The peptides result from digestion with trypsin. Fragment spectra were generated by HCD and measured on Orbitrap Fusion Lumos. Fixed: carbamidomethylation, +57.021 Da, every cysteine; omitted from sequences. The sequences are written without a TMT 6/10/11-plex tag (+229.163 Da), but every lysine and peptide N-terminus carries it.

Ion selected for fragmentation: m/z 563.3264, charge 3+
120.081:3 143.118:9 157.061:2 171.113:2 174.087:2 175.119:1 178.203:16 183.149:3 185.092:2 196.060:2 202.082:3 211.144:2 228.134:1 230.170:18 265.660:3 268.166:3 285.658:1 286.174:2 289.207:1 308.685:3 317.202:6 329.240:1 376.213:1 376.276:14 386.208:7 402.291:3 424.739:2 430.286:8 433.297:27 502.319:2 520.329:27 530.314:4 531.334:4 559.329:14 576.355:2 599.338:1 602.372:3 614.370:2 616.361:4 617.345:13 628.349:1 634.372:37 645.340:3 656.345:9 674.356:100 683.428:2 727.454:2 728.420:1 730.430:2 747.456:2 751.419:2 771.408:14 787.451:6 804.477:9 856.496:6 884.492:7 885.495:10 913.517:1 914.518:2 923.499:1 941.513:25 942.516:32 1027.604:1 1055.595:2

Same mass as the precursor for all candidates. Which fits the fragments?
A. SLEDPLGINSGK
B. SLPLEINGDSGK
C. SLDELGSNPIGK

SLEDPLGINSGK, option A. Match counts for b and y ions: 13 for A, 5 for B and 6 for C.

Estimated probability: 99%
Peak labels: {"376.276": "y1 +K", "433.297": "y2 +G", "520.329": "y3 +S", "634.372": "y4 +N", "747.456": "y5 +I", "804.477": "y6 +G", "317.202": "b1 +S", "430.286": "b2 +L", "559.329": "b3 +E", "674.356": "b4 +D", "771.408": "b5 +P", "884.492": "b6 +L", "941.513": "b7 +G", "502.319": "y3-H2O", "616.361": "y4-H2O", "617.345": "y4-NH3", "308.685": "y4-H2O++", "730.430": "y5-NH3", "787.451": "y6-NH3", "656.345": "b4-H2O", "923.499": "b7-H2O", "289.207": "a1", "402.291": "a2", "531.334": "a3", "856.496": "a6", "913.517": "a7", "143.118": "int LG-CO", "171.113": "int LG", "174.087": "int NS-CO", "183.149": "int PL-CO", "202.082": "int NS", "211.144": "int PL", "228.134": "int IN", "268.166": "int PLG", "230.170": "whole tag"}